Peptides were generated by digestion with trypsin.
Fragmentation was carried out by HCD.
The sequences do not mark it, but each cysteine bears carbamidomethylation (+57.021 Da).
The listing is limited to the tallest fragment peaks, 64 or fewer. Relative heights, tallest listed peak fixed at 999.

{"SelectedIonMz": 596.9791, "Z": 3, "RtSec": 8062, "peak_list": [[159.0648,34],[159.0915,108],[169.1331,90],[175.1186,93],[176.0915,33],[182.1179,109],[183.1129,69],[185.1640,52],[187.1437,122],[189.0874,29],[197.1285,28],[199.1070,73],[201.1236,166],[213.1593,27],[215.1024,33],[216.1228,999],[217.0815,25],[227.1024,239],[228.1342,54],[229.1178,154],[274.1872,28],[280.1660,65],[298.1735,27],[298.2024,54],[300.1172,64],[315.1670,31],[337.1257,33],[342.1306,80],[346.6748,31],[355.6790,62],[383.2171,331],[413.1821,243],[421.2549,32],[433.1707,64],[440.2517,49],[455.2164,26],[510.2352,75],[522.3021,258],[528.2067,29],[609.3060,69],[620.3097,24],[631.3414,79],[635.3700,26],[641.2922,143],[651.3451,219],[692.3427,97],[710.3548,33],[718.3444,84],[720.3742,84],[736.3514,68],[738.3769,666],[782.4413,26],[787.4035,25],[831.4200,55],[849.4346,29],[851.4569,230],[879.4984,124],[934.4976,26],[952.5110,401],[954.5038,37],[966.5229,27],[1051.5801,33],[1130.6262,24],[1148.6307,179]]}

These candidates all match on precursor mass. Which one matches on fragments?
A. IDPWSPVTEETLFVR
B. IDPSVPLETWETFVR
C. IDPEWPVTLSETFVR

Select C (IDPEWPVTLSETFVR).

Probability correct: 99%
Interpreted peaks:
159.09,Imm-W
169.13,internal PV-CO
175.12,y1
189.09,internal SE-CO
197.13,internal PV
199.11,internal PE-CO
201.12,a2
217.08,internal SE
227.10,internal PE
229.12,b2
274.19,y2
298.17,a3
342.13,internal DPE
413.18,internal PEW
421.25,y3
455.22,b4
510.24,internal PEWP
522.30,y4
528.21,internal DPEW
609.31,internal PEWPV
641.29,b5
651.35,y5
710.35,internal PEWPVT
738.38,y6
851.46,y7
934.50,y8-H2O
952.51,y8
1051.58,y9
1130.63,y10-H2O
1148.63,y10